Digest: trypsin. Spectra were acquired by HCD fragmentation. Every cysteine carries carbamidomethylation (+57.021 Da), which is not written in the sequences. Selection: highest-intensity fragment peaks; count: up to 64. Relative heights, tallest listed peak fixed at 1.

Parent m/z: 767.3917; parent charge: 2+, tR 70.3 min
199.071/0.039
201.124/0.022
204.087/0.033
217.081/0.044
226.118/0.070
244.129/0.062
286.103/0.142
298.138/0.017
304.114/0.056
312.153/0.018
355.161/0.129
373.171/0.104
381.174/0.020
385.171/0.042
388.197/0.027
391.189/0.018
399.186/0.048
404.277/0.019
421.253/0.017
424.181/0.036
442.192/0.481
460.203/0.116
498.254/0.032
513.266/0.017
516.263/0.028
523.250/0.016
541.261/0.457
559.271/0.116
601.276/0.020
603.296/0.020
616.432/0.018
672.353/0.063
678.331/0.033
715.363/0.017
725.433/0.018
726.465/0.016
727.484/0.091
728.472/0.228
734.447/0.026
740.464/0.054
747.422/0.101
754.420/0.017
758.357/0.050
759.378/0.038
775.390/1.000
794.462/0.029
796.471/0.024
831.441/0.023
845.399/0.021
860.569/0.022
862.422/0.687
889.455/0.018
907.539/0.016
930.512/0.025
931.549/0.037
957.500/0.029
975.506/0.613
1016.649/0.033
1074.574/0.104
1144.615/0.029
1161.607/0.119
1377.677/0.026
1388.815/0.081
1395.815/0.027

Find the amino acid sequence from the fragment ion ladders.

Charge 2+ and m/z 767.3917 put the neutral mass of the precursor at 1532.769 Da.

y series read C-terminus first; origin at water plus a proton (19.018):
y? 421.253: +402.235 = a gap (residues unknown)
y? 678.331: +257.078 = tentatively C(+57.02) + P, order unknown
y? 775.390: +97.059 = P
y? 862.422: +87.032 = S
y? 975.506: +113.084 = L/I
y? 1074.574: +99.068 = V
y? 1161.607: +87.033 = S
y? 1377.677: +216.070 = tentatively D + T, or E + S, order unknown
The last y ion falls 156.10 short of MH+, which corresponds to tentatively R, or G + V, order unknown

b series | from N-terminus | start H+ (1.007):
b2 244.129: +243.122 = tentatively D + K, or R + S, order unknown
b3 373.171: +129.042 = E
b4 460.203: +87.032 = S
b5 559.271: +99.068 = V
b6 672.353: +113.082 = L/I

b 244.129 plus y 1377.677 differs from the neutral mass plus two protons by 87.02 = S

That gives <156.10>SESVLSP<257.078><402.235>; these steps do not settle the rest. L stands for leucine or isoleucine, which have the same mass.

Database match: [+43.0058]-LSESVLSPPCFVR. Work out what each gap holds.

The gap of 156.10 is [+43.0058]-L, calculated 156.090.
The gap of 257.078 is PC[+57.0215], calculated 257.083.
The gap of 402.235 is FVR, calculated 402.238.
Whole peptide: calculated 1532.766 Da, measured 1532.769.

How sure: 0.99
Ion assignments:
199.071 → internal-SE-H2O
201.124 → internal-LS
217.081 → internal-SE
226.118 → b2-H2O
244.129 → b2
286.103 → internal-SES-H2O
304.114 → internal-SES
355.161 → b3-H2O
373.171 → b3
388.197 → y6++
421.253 → y3
442.192 → b4-H2O
460.203 → b4
541.261 → b5-H2O
559.271 → b5
601.276 → internal-PPCFV
672.353 → b6
678.331 → y5
758.357 → y6-NH3
775.390 → y6
845.399 → y7-NH3
862.422 → y7
957.500 → y8-H2O
975.506 → y8
1074.574 → y9
1161.607 → y10
1377.677 → y12